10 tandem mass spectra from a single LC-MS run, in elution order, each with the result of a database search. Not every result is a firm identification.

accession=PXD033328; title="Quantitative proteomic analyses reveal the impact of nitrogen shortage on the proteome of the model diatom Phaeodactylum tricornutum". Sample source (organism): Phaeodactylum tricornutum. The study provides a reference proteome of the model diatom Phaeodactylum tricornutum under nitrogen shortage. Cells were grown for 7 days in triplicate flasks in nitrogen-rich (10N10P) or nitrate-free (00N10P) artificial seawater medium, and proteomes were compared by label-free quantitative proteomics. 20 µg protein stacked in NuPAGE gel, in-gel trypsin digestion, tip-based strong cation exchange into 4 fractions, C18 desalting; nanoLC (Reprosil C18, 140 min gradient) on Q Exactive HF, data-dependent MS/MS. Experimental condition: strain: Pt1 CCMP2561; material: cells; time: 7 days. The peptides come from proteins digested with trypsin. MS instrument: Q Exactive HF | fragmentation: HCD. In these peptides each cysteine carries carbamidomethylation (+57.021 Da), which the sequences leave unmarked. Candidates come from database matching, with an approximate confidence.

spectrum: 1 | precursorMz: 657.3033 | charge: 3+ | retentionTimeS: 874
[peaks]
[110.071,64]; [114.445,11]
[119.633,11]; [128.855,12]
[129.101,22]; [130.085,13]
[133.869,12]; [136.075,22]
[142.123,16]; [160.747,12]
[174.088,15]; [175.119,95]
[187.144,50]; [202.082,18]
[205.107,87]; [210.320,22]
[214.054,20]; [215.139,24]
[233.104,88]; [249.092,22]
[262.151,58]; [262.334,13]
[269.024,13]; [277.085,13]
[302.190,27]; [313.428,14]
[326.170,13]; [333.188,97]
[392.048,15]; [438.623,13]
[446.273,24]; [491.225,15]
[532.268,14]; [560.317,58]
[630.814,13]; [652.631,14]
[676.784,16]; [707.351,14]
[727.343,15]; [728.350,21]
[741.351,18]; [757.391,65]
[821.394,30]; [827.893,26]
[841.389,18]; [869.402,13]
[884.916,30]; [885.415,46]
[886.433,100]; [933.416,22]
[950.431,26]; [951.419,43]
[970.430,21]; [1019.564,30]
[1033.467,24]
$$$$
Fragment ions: 175.119 y1 | 727.343 y6 | 885.415 y8 | 827.893 y15++ | 884.916 y16++ | 202.082 b2 | 174.088 a2 | 136.075 Imm-Y
Proposed peptide: NSNSSNRPLDSASTNSYR [high, 85%]
Formula: C77H124N28O33
Protein: Uncharacterized protein (PHATRDRAFT_48485, B7G7B1)
Order not fixed by the main ion series: N1-S2, S4-D10, S11-A12, S13-Y17

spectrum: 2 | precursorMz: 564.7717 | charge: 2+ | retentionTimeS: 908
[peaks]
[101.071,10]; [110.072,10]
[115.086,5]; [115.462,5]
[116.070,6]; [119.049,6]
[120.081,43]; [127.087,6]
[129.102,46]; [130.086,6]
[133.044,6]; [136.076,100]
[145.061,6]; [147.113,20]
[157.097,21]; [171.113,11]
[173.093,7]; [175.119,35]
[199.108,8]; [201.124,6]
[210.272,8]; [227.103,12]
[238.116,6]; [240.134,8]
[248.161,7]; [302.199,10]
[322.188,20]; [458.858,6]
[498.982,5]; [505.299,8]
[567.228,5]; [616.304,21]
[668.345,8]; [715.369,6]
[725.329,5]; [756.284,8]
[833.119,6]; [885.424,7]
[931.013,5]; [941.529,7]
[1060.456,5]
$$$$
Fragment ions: 147.113 y1 | 248.161 y2 | 505.299 y5 | 157.097 b2 | 130.086 y1-NH3 | 129.102 a2 | 133.044 Imm-C(cam) | 136.076 Imm-Y
Proposed peptide: VGSGCYSAVTK [high, 90%]
Formula: C47H77N13O17S
Protein: Uncharacterized protein (PTTT1_LOCUS41284, A0A8J9X5J3)
Order not fixed by the main ion series: V1-G2, S3-Y6, S7-V9

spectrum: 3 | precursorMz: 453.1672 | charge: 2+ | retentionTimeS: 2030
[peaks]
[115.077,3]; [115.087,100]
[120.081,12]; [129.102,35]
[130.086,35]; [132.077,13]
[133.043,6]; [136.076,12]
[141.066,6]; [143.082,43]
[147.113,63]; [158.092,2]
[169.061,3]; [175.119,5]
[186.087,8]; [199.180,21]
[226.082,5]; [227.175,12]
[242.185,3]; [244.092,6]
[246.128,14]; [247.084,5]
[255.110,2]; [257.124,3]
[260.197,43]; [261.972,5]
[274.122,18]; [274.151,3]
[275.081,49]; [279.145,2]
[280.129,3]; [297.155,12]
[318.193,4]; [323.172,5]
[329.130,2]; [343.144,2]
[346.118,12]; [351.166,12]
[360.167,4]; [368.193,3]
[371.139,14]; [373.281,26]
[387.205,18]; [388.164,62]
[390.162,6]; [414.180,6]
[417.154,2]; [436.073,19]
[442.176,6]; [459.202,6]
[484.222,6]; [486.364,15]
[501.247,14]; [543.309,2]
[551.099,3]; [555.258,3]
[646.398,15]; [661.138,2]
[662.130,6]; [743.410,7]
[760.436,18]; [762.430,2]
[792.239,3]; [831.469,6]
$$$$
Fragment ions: no assignments
Proposed peptide: no reliable match
A peptide near this m/z would explain some peaks: AANCLLLK, charge 2, m/z 451.76; its peaks: 143.082 b2 | 147.113 y1 | 257.124 b3 | 260.197 y2 | 373.281 y3 | 417.154 b4 | 486.364 y4 | 646.398 y5 | 760.436 y6

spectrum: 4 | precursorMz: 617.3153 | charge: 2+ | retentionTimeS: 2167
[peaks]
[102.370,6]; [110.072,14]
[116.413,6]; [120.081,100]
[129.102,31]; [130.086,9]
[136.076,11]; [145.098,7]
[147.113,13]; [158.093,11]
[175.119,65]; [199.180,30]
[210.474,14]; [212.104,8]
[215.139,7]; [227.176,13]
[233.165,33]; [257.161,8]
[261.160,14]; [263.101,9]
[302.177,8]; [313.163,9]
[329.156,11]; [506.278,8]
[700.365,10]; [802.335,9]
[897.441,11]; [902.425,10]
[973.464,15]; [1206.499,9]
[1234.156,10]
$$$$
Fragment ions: 175.119 y1 | 700.365 y6 | 902.425 y8 | 973.464 y9 | 261.160 b2 | 158.093 y1-NH3 | 233.165 a2 | 212.104 internal NP | 120.081 Imm-F
Proposed peptide: IFASDLNPNSR [moderate, 75%]

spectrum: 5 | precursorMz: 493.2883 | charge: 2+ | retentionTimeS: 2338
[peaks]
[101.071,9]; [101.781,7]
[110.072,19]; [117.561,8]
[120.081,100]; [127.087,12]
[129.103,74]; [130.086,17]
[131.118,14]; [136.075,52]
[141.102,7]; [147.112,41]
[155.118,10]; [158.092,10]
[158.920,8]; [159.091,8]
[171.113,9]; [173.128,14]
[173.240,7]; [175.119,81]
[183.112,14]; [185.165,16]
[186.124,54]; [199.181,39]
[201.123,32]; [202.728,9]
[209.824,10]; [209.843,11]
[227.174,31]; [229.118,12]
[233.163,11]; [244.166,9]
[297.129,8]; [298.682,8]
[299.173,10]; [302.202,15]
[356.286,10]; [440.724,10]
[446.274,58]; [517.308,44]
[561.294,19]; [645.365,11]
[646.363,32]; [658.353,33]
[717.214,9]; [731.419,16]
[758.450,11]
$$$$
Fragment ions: 175.119 y1 | 446.274 y4 | 561.294 y5 | 658.353 y6 | 227.174 b2 | 158.092 y1-NH3 | 199.181 a2
Proposed peptide: ILTPDLGTR [high, 85%]
Formula: C43H76N12O14
Protein: Oxidation resistance protein 1 (PTTT1_LOCUS22767, A0A8J9S6W2)
Order not fixed by the main ion series: L6-T8

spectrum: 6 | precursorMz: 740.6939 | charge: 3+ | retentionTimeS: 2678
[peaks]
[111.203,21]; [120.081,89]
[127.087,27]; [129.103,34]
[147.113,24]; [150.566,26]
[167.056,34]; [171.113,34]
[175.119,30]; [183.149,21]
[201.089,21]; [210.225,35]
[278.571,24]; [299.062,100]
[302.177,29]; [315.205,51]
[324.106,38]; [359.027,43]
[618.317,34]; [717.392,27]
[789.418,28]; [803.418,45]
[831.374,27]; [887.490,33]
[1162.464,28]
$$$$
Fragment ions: 175.119 y1 | 618.317 y6 | 717.392 y7 | 887.490 y9 | 324.106 b2 | 831.374 b7
Proposed peptide: RS(ph)PPLAEAENSTGIVSPSTAR [high, 90%]
Formula: C89H151N28O36P
Protein: Uncharacterized protein (PHATRDRAFT_42689, B7FP70)
Order not fixed by the main ion series: R1-S2, P3-E7, A8-T12, G13-I14, S16-A20

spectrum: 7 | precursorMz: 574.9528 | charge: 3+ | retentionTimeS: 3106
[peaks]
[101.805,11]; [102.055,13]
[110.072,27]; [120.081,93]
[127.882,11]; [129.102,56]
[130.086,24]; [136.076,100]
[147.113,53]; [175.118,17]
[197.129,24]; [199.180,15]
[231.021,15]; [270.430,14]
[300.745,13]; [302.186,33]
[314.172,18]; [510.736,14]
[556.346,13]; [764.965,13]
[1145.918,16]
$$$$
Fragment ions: no assignments
Proposed peptide: no confident match

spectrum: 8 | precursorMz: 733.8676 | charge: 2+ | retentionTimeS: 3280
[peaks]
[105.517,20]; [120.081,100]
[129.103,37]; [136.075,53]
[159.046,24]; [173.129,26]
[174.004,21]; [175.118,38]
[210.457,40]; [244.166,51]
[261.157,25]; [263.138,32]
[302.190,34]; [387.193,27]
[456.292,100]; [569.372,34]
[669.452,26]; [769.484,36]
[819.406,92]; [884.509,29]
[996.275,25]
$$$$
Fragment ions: 175.118 y1 | 456.292 y4 | 569.372 y5 | 769.484 y7 | 884.509 y8 | 136.075 Imm-Y
Proposed peptide: GQSYM(ox)DTVLPAIR [high, 85%]
Formula: C63H103N17O21S
Protein: Carboxypeptidase (PTTT1_LOCUS10704, A0A8J9SH65)
Order not fixed by the main ion series: G1-M5, T7-V8, P10-I12

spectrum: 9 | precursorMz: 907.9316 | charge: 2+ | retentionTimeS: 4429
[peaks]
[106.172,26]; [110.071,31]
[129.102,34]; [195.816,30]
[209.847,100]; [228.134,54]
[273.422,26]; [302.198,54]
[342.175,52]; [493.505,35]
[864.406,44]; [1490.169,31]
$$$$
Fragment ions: 864.406 y7 | 228.134 b2 | 342.175 b3 | 129.102 y1-H2O
Proposed peptide: LNNVDFFTPQQGCFK [low, 60%]

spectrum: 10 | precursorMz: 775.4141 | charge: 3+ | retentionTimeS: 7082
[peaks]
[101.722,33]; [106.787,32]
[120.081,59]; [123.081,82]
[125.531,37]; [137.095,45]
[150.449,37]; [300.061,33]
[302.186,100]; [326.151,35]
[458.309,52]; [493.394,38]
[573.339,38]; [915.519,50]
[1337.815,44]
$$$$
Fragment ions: 458.309 y4 | 573.339 y5 | 915.519 y8 | 1337.815 y12 | 120.081 Imm-F
Proposed peptide: M(ox)PAFFETFPVILVDKDGIIR [low, 60%]